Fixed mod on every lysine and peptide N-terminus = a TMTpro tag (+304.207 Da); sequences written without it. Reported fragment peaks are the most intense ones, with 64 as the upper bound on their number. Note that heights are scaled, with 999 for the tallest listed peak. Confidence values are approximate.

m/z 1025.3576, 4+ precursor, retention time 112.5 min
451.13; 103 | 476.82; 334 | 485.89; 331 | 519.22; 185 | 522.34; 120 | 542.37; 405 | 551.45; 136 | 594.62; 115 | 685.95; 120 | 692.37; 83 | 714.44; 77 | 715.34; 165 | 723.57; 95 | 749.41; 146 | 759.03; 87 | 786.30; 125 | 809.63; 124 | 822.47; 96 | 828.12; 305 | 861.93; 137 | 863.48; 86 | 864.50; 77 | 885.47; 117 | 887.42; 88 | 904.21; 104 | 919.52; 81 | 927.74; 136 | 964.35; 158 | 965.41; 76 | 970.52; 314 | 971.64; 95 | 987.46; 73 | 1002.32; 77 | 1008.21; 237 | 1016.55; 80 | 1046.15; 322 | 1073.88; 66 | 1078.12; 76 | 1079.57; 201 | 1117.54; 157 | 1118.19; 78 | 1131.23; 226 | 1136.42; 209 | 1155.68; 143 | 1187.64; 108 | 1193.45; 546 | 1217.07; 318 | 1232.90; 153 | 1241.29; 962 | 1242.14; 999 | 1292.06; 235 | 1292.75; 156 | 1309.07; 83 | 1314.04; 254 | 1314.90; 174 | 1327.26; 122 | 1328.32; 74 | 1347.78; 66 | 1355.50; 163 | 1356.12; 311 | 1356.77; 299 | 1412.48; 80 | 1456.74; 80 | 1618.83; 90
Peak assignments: y1 at 451.13, y2 at 522.34, y4 at 692.37, y5 at 749.41, y6 at 863.48, y7 at 964.35, y15²⁺ at 919.52, y19²⁺ at 1241.29, y19³⁺ at 828.12, y20²⁺ at 1292.06, y21²⁺ at 1327.26, y21³⁺ at 885.47, y22²⁺ at 1356.12, y22³⁺ at 904.21, y23²⁺ at 1412.48, b2 at 519.22, b4 at 715.34, b5 at 786.30, b6 at 887.42, b8²⁺ at 551.45, b12²⁺ at 723.57, b13²⁺ at 759.03, b18²⁺ at 1131.23, b23³⁺ at 927.74, b25³⁺ at 1008.21, b27²⁺ at 1618.83, b27³⁺ at 1079.57, b28³⁺ at 1117.54, b29³⁺ at 1136.42, b32³⁺ at 1217.07, b24³⁺ or b7-H2O at 970.52, y7 iso1 at 965.41
Matches:
1) TIPVATTLSSLGATPGGKPTAIHQLLTNGGLAK	near certain, 99%
Mass error: -0.5 ppm
Bond coverage: 19 of 32
Observed mass: 4097.401 Da
Residues the ladder does not order: T1-I2, P3-V4, T7-L8, P15-K18, P19-H23, Q24-L25, G30-L31

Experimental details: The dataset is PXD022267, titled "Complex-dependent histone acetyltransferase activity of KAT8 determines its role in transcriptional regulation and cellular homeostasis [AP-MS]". Origin (species): Homo sapiens. Sample conditions: strain: THP-1; material: cells, anti-FLAG immunoprecipitate; treatment: anti-FLAG pull-down; mixed bait: parental, FLAG-KANSL2, FLAG-KANSL3, FLAG-KAT8. For digestion, trypsin was used. Measured on Orbitrap Fusion Lumos (CID). Expect fragment mass errors of up to 0.5 m/z.